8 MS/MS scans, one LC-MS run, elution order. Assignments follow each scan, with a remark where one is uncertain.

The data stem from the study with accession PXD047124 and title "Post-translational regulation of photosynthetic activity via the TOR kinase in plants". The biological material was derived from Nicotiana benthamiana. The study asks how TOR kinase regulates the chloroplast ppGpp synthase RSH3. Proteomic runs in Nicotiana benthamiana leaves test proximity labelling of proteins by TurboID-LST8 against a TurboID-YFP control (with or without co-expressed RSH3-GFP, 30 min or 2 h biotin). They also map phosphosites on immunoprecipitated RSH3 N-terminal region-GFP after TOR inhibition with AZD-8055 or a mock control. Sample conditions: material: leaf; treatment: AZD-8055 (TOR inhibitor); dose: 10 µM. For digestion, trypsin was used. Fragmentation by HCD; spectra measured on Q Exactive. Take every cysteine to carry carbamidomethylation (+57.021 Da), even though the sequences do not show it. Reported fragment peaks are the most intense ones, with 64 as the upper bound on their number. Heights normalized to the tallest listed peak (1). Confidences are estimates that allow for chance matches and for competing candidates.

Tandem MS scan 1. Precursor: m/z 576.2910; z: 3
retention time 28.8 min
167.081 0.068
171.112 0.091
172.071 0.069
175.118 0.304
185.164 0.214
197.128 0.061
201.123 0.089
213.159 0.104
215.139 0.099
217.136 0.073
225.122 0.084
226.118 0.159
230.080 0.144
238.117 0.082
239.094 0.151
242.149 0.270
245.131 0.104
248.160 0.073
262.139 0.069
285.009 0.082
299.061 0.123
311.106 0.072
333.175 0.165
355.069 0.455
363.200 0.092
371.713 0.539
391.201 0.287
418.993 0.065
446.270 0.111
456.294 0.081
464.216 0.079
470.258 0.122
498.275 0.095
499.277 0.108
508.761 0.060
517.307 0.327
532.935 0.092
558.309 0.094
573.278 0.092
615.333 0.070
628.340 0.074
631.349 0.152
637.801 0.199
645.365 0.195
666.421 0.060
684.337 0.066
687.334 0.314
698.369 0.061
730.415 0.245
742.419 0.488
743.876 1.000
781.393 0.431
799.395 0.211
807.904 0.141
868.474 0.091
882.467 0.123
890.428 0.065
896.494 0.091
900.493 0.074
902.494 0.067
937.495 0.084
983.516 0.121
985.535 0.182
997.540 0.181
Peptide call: QNFDEVLVPADHVSR selected as M+1
Certainty: uncertain
Other candidates: -
Measured neutral mass: 1725.851 Da (M+1 peak)
Peak assignments:
ion	m/z
y1	175.118
y7++	391.201
y4	498.275
y6	684.337
y7	781.393
y14++	799.395

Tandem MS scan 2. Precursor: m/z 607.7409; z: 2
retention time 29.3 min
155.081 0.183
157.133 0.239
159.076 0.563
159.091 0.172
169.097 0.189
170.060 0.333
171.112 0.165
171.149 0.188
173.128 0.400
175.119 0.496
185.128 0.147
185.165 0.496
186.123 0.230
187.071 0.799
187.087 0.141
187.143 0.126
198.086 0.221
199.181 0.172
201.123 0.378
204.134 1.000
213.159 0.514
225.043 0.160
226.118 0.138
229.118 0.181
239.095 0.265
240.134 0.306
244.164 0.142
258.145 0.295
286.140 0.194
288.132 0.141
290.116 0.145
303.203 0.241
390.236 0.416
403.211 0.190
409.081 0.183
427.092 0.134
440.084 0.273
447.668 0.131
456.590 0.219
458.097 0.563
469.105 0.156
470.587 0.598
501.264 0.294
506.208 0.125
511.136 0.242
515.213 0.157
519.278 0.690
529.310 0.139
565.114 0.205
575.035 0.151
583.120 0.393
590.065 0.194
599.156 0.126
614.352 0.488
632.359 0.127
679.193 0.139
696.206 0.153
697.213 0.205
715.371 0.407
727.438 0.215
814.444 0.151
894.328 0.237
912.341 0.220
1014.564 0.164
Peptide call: DAVEDLESVGK with an iron(III) ion in place of three protons (+52.911 Da); the site is not settled
Certainty: probable
Other candidates: -
Measured neutral mass: 1213.467 Da
Peak assignments:
ion	m/z
a2	159.076
y2-H2O	186.123
b2	187.071
y2	204.134
a3	258.145
b3	286.140
y3	303.203
y4	390.236
y5-H2O	501.264
y5	519.278
b5-H2O	565.114
b5	583.120
y6-H2O	614.352
y6	632.359
b6	696.206

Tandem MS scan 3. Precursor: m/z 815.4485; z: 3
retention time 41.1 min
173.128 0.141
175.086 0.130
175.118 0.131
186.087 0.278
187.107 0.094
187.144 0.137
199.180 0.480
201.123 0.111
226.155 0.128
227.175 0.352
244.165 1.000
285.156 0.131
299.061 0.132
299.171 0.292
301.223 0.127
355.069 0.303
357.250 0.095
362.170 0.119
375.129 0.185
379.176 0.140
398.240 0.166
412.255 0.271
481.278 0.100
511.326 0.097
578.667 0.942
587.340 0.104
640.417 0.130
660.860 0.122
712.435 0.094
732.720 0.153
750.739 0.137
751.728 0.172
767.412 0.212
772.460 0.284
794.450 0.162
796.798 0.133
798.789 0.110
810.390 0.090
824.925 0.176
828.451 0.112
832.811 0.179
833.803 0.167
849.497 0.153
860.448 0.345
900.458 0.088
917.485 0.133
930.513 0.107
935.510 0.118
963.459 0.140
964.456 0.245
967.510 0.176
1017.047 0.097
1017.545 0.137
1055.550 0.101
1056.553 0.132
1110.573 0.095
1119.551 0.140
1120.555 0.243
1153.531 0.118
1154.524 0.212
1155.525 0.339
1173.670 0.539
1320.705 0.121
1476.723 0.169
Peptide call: LLGQVTIAN[Deamidated]GGVM[Oxidation]PNIHQNLLPK
Certainty: uncertain
Other candidates: ILGQVTIAN[Deamidated]GGVM[Oxidation]PNIHQNLLPK, uncertain
The sequence fits with Ile and with Leu.
Measured neutral mass: 2443.324 Da
Peak assignments for the first candidate:
ion	m/z
a2	199.180
y2-H2O	226.155
b2	227.175
y2	244.165
internal GQV	285.156
internal LGQ	299.171
y3	357.250
internal LGQV	398.240
b4	412.255
b5	511.326
y10++	587.340
y11++	660.860
y6	712.435
y14++	767.412
y15++	824.925
y16-CH4SO++	828.451
y7	849.497
y16++	860.448
y18-CH4SO++	935.510
y18++	967.510
y19++	1017.047
y19++ M+1	1017.545
y10	1173.670
y11	1320.705

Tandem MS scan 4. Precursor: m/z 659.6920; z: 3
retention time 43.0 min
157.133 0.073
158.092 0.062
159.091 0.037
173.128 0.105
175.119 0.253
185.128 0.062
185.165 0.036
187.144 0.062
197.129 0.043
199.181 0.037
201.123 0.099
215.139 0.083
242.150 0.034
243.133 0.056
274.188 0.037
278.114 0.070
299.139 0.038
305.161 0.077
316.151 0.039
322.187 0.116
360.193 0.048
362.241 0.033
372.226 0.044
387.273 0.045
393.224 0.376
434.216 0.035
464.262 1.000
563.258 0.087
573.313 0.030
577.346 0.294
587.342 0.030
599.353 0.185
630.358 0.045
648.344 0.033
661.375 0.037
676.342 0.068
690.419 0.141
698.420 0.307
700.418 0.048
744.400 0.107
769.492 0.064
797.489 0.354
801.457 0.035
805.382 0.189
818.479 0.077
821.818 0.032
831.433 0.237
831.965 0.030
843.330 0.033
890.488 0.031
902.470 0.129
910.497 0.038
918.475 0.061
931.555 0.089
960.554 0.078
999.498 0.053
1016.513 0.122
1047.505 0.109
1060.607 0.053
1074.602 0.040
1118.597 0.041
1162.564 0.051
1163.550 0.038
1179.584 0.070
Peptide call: TRILDVVYNASNNELVR selected as M+1
Certainty: probable
Other candidates: -
Molecular formula: C85H142N26O28
Monoisotopic mass: 1975.0487 Da
Bond coverage: 11 of 16
Measured neutral mass: 1976.054 Da (M+1 peak)
Peak assignments:
ion	m/z
y1-NH3	158.092
y1	175.119
y2	274.188
y3	387.273
b5	599.353
y5	630.358
b6	698.420
y6	744.400
a7	769.492
b7	797.489
y7	831.433
y8	902.470
b8	960.554
y9	1016.513
b9	1074.602
y10	1179.584

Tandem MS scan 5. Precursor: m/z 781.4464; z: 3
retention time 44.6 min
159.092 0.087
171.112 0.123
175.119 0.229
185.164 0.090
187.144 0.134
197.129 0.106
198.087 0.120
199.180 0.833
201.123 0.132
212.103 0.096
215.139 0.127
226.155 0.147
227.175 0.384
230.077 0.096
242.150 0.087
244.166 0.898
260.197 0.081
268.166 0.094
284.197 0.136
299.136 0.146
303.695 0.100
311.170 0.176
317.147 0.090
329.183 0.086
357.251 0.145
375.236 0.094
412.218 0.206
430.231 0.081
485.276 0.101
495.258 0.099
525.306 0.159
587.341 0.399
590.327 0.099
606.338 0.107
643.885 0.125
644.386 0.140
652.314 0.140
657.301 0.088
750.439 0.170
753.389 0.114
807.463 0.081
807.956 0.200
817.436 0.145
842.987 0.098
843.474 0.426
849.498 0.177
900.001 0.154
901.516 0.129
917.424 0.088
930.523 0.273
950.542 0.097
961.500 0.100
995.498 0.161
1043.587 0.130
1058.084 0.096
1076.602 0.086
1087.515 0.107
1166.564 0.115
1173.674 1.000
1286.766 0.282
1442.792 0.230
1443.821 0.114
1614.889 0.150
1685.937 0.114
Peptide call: LLGSATIAN[Deamidated]GGVLPNIHQNLLPK selected as M+1
Certainty: probable
Other candidates: -
Molecular formula: C105H177N29O31
Monoisotopic mass: 2340.3165 Da
Bond coverage: 12 of 22
Measured neutral mass: 2341.317 Da (M+1 peak)
Peak assignments:
ion	m/z
internal LG	171.112
internal TI-CO	187.144
internal TI-H2O	197.129
a2	199.180
internal PN	212.103
internal TI	215.139
y2-H2O	226.155
b2	227.175
internal N[Deamidated]GG	230.077
y2	244.166
b3	284.197
internal GSAT	317.147
internal LGSA	329.183
y3	357.251
b6-H2O	525.306
y10++	587.341
y11++	643.885
y11++ M+1	644.386
y14++	750.439
y15++	807.956
y16++	843.474
y7	849.498
y17++	900.001
y18++	950.542
y21++	1058.084
y10	1173.674
y11	1286.766
y15	1614.889
y16	1685.937

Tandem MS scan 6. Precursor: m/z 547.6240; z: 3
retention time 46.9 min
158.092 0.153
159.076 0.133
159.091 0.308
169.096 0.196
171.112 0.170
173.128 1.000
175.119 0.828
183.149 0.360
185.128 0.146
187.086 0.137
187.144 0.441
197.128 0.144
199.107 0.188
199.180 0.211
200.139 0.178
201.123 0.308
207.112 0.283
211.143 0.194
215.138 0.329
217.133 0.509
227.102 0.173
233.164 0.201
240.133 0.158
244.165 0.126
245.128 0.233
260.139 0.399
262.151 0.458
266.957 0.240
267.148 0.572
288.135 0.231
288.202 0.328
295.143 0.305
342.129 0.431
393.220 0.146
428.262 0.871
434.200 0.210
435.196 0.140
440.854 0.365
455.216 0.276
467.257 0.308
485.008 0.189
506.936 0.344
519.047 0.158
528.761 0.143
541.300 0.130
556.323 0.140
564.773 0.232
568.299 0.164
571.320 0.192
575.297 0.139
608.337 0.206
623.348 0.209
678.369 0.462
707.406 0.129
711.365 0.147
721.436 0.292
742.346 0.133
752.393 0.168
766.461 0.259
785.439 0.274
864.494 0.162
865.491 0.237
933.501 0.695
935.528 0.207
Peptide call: TWPEDILPLM[Oxidation]PVGR selected as M+1
Certainty: favoured
Other candidates: -
Measured neutral mass: 1639.850 Da (M+1 peak)
Peak assignments:
ion	m/z
y1-NH3	158.092
imm(W)	159.091
y1	175.119
a2	260.139
b2	288.135
y7++	393.220
y4	428.262
y5	575.297
y7-CH4SO	721.436
b6	742.346
y7	785.439

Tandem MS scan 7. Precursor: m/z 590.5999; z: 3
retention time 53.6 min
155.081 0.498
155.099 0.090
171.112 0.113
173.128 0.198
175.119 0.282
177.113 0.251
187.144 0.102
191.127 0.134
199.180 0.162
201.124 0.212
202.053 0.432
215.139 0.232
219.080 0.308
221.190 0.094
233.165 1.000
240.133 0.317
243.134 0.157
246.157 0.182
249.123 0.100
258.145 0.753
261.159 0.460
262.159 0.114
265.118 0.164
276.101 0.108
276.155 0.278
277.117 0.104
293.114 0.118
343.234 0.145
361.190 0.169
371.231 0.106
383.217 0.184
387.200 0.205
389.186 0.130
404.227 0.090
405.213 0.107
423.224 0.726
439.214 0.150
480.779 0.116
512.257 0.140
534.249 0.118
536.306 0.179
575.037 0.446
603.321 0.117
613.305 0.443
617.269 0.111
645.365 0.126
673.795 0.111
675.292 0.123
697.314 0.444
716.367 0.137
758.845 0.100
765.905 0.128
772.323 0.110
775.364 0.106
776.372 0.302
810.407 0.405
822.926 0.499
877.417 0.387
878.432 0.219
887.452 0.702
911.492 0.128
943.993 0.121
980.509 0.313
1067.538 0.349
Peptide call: AM[Oxidation]GIMNSFINDIFEK, carrying an aluminium ion in place of three protons (+23.958 Da) at an undetermined site
Certainty: probable
Other candidates: -
Measured neutral mass: 1768.778 Da
Peak assignments:
ion	m/z
b2-CH4SO	155.081
b2	219.080
y2-H2O	258.145
b3	276.101
y2	276.155
a4	361.190
b4	389.186
y3-H2O	405.213
y3	423.224
y4	536.306
y10-NH3++	617.269
y5	675.292

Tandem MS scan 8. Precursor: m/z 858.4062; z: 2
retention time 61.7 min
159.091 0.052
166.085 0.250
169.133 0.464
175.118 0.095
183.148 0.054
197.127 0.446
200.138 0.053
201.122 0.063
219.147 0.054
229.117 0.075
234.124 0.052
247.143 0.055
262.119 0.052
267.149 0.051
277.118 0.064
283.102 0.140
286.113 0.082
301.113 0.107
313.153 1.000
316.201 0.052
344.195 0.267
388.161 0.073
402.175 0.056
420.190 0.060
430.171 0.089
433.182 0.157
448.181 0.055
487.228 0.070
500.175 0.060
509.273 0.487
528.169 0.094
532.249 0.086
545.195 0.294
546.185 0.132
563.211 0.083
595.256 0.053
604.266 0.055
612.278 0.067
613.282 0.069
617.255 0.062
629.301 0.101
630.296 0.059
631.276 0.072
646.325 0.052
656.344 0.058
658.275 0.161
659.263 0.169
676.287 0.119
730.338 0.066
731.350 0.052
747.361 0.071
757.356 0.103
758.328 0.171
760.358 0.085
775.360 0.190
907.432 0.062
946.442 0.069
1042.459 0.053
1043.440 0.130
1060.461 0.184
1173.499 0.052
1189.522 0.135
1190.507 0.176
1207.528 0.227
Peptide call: EGNFDLVGNNFPVFF
Certainty: secure
Other candidates: -
Molecular formula: C82H110N18O23
Monoisotopic mass: 1714.7991 Da
Bond coverage: 9 of 14
Measured neutral mass: 1714.798 Da
Peak assignments:
ion	m/z
y1	166.085
internal PV-CO	169.133
internal PV	197.127
internal DL-CO	201.122
internal VF-CO	219.147
internal DL	229.117
internal NF-CO	234.124
internal VF	247.143
internal NF	262.119
b3-H2O	283.102
internal GNN	286.113
b3	301.113
y2	313.153
internal FPV	344.195
b4-H2O	430.171
internal GNNF	433.182
b4	448.181
y4	509.273
b5-H2O	545.195
b5-NH3	546.185
b5	563.211
y5	656.344
b6-H2O	658.275
b6-NH3	659.263
b6	676.287
a7	747.361
b7-H2O	757.356
b7-NH3	758.328
b7	775.360
b10-H2O	1042.459
b10-NH3	1043.440
b10	1060.461
b11-H2O	1189.522
b11-NH3	1190.507
b11	1207.528